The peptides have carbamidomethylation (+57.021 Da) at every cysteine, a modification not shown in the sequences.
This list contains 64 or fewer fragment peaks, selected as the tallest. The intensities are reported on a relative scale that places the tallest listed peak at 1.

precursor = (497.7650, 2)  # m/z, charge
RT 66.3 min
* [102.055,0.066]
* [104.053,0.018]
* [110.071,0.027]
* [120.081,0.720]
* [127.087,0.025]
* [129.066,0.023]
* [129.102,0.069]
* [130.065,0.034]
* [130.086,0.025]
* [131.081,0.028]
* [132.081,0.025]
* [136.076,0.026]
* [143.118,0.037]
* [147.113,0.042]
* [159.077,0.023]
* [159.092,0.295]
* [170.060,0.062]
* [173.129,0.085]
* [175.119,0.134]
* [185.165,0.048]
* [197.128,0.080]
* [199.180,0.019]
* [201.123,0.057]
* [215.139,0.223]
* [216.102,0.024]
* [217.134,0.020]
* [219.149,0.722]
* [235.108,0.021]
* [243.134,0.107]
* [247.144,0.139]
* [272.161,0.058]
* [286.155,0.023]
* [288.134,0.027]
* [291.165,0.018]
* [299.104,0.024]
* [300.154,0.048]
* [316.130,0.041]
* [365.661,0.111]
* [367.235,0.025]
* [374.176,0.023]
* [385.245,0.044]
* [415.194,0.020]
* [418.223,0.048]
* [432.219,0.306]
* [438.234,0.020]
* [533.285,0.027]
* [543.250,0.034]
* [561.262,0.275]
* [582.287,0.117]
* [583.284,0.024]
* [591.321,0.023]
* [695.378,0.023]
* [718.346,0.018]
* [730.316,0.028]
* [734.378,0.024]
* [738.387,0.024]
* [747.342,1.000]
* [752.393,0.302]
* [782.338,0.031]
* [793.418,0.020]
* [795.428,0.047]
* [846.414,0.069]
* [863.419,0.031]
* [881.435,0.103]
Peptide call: LEGIGSFGSK - 99%
Mods: none
Calculated mass: 993.5131 Da
Bonds covered: 7 of 9
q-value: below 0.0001
Neutral mass: 993.515 Da
Ion assignments:
- imm E, 102.055
- imm F, 120.081
- y1-H2O+, 129.102
- y1-NH3+, 130.086
- y1+, 147.113
- a2+, 215.139
- b2+, 243.134
- a3+, 272.161
- y3+, 291.165
- b3+, 300.154
- y9-H2O++, 432.219
- y4+, 438.234
- y6+, 582.287
- y7+, 695.378
- y8-H2O+, 734.378
- y8+, 752.393
- y9-H2O+, 863.419
- y9+, 881.435

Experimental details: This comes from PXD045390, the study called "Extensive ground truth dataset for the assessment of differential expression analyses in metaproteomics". For digestion, trypsin was used. MS2 spectra: HCD, acquired on Orbitrap Exploris 480.